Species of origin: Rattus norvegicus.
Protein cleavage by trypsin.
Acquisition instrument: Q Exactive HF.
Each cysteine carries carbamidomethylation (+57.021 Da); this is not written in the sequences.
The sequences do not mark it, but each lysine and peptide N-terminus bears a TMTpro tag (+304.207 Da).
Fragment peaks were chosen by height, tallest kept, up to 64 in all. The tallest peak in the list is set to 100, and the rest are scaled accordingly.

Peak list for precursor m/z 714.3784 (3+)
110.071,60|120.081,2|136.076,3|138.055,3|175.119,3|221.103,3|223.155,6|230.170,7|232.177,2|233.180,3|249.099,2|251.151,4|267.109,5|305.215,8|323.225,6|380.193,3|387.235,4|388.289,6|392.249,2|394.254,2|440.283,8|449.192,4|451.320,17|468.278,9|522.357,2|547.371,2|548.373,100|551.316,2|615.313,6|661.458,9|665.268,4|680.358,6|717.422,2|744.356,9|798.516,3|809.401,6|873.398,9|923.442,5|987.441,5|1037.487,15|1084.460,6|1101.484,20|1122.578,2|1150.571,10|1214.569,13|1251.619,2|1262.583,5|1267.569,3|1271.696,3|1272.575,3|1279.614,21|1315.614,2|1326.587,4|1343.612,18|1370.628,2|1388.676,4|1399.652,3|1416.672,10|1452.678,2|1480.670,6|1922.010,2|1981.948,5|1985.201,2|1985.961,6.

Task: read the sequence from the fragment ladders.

The precursor ion at m/z 714.3784 carries charge 3+, so its neutral mass is 2140.113 Da.

With water plus a proton (19.018) as the starting point, the y ladder from the C-terminus reads:
y1 451.320: +432.302 = K(+304.21)
y2 548.373: +97.053 = P
y3 661.458: +113.085 = L/I
y4 798.516: +137.058 = H
MH+ minus the last y ion: 1342.60 = a gap of unknown composition

b series, reading in from the N-terminus, initial value a proton (1.007):
b1 468.278: +467.271 = Y with the terminal +304.21
b2 615.313: +147.035 = M(+15.99)
b3 744.356: +129.043 = E
b4 873.398: +129.042 = E
b5 987.441: +114.043 = N
b6 1101.484: +114.043 = N
b7 1214.569: +113.085 = L/I
b8 1343.612: +129.043 = E
b9 1480.670: +137.058 = H
From: last b ion; to: whole peptide (MH+ - H2O); difference: 642.44 = a gap of unknown composition

The matching peptide is YM(+15.99)EENNLEHIPK; 2140.112 Da is its calculated mass. The mass differences alone cannot distinguish L from I.

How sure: 0.99
Assigned peaks: 110.071 [immonium H], 136.076 [immonium Y], 223.155 [internal HI-CO], 249.099 [internal EH-H2O], 251.151 [internal HI], 267.109 [internal EH], 305.215 [cleaved tag], 380.193 [internal LEH], 440.283 [a1], 451.320 [y1], 468.278 [b1], 548.373 [y2], 551.316 [b2-CH4SO], 615.313 [b2], 661.458 [y3], 680.358 [b3-CH4SO], 744.356 [b3], 798.516 [y4], 809.401 [b4-CH4SO], 873.398 [b4], 923.442 [b5-CH4SO], 987.441 [b5], 1037.487 [b6-CH4SO], 1084.460 [b6-NH3], 1101.484 [b6], 1150.571 [b7-CH4SO], 1214.569 [b7], 1279.614 [b8-CH4SO], 1315.614 [a8], 1326.587 [b8-NH3], 1343.612 [b8], 1416.672 [b9-CH4SO], 1452.678 [a9], 1480.670 [b9]